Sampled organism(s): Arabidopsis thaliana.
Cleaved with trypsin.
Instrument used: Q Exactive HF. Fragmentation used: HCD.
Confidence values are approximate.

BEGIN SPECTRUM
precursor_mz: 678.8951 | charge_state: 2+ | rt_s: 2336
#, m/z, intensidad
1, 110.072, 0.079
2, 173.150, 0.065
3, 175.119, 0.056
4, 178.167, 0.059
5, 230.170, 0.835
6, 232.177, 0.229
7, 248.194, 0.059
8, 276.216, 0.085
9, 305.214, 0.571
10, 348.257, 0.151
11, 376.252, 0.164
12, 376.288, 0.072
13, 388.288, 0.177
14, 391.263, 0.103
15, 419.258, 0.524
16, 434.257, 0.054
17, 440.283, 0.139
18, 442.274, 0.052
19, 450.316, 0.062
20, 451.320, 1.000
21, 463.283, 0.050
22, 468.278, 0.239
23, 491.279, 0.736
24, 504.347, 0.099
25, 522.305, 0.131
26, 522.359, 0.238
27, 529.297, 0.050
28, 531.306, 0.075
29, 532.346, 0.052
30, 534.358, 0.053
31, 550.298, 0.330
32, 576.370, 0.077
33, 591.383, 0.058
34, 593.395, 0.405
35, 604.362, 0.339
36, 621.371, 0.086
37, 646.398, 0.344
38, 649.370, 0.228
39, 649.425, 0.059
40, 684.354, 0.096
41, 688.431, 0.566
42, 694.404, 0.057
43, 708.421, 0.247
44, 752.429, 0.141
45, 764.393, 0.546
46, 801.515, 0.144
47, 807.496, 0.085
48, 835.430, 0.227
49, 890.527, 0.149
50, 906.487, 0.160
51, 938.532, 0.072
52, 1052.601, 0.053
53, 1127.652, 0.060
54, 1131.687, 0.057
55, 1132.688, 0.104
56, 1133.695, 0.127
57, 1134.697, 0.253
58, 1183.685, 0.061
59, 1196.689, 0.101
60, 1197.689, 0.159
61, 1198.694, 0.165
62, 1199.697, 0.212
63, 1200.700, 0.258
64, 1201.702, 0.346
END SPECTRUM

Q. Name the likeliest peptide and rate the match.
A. (tmtpro)-NMVDAAK(tmtpro), 0.99

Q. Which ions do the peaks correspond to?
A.
  305.214 tag ion
  391.263 a1+
  419.258 b1+
  451.320 y1+
  504.347 y2-H2O+
  522.305 a2+
  522.359 y2+
  550.298 b2+
  576.370 y3-NH3+
  593.395 y3+
  621.371 a3+
  649.370 b3+
  708.421 y4+
  764.393 b4+
  807.496 y5+
  835.430 b5+
  938.532 y6+